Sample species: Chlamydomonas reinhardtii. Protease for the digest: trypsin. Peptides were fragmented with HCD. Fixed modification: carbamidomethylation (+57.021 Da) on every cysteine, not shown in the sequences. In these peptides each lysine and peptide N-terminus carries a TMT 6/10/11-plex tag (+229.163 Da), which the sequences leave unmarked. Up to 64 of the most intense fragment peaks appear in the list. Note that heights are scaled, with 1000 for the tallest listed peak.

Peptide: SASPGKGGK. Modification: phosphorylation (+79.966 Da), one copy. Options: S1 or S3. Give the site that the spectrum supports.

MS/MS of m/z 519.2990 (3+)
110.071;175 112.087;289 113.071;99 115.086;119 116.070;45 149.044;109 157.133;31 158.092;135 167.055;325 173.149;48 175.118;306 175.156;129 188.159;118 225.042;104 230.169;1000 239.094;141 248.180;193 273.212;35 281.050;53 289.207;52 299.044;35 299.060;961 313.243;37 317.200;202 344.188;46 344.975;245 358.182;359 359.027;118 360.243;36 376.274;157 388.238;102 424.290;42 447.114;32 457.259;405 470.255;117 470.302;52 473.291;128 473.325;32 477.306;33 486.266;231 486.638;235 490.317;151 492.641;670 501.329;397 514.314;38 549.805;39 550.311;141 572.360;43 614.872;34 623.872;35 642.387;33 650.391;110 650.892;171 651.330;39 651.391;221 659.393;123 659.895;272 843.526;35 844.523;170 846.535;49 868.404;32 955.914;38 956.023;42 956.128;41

S3 fits b(1) at 317.200 and b(2) at 388.238; the alternative, S1, fails to. It sits on S3: SAS(ph)PGKGGK.

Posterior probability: 0.99
Ions assigned: intact tag = 230.169 | a(1) = 289.207 | b(1) = 317.200 | a(2) = 360.243 | y(1) = 376.274 | b(2) = 388.238 | y(4)²⁺ = 424.290 | b(3)-H3PO4 = 457.259 | y(3)-NH3 = 473.291 | p-H3PO4³⁺ = 486.638 | y(3) = 490.317 | y(6)²⁺ = 501.329